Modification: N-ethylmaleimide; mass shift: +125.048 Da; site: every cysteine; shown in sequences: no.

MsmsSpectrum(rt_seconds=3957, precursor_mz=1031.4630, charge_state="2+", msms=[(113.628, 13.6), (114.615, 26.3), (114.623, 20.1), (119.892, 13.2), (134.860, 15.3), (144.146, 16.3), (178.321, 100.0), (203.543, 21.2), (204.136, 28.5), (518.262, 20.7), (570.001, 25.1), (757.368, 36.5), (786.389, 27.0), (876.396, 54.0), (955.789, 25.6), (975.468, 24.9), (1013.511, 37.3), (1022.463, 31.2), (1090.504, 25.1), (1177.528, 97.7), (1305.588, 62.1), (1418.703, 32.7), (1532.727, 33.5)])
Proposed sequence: CTSLNLQSDVSNCGSVGK [0.90]
PTMs: only the fixed ones | Formula: C83H136N24O33S2 | Monoisotopic mass: 2060.9143 Da | Mass error: -1.4 ppm | Bond coverage: 7 of 17 | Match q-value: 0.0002 | Taxon: Rhodotorula toruloides | Observed mass: 2060.911 Da
Explained peaks:
204.136	y2
757.368	b6
876.396	y8
975.468	y9
1022.463	parent-H2O^2+
1090.504	y10
1177.528	y11
1305.588	y12
1532.727	y14

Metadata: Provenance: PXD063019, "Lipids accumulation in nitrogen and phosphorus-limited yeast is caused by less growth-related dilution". The study's record names Yarrowia lipolytica and Rhodotorula toruloides. Sample details: strain: IFO0880; material: cells; method: label-free data-dependent acquisition, Orbitrap Fusion Lumos. Protease: trypsin. Fragment ions were generated by HCD.